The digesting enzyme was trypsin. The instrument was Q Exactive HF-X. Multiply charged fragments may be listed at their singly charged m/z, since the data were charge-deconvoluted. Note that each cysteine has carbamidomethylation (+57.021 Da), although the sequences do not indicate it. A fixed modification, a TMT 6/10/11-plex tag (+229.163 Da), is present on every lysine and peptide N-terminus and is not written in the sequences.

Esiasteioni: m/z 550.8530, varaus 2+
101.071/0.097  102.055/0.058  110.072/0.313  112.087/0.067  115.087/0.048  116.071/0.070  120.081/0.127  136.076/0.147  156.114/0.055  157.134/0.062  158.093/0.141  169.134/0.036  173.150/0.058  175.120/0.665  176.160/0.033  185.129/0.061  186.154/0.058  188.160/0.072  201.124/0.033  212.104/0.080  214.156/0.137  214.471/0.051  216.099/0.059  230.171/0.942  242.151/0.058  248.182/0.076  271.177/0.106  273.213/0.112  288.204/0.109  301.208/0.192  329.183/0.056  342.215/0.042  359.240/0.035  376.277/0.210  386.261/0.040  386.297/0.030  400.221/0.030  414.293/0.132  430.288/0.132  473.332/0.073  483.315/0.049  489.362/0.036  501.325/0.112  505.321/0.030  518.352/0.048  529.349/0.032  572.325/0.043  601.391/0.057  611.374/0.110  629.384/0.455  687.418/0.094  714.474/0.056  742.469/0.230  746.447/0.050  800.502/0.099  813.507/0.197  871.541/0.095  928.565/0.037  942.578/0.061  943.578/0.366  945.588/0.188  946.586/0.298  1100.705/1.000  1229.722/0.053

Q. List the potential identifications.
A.
- ALSQLALR: 0.99

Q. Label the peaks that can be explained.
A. y1 at 175.120, y2 at 288.204, y3 at 359.240, y6 at 687.418, y7 at 800.502, b1 at 301.208, b2 at 414.293, b3 at 501.325, b4 at 629.384, b5 at 742.469, b6 at 813.507, y1-NH3 at 158.093, y2-NH3 at 271.177, y3-NH3 at 342.215, b3-H2O at 483.315, b4-H2O at 611.374, a1 at 273.213, a2 at 386.297, a3 at 473.332, a4 at 601.391, a5 at 714.474, p at 1100.705, LSQ internal at 329.183, SQLA internal at 400.221, Q immonium at 101.071, R-NH3 immonium at 112.087, whole tag at 230.171

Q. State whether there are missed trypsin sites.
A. No.

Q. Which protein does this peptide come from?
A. DNA replication factor Cdt1 (CDT1, Q9H211), residues 378 to 385.

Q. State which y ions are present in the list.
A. y1, y2, y3, y6 and y7.

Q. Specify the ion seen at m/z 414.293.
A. m/z 414.293 is b2: the first 2 residues (AL), charge 1+.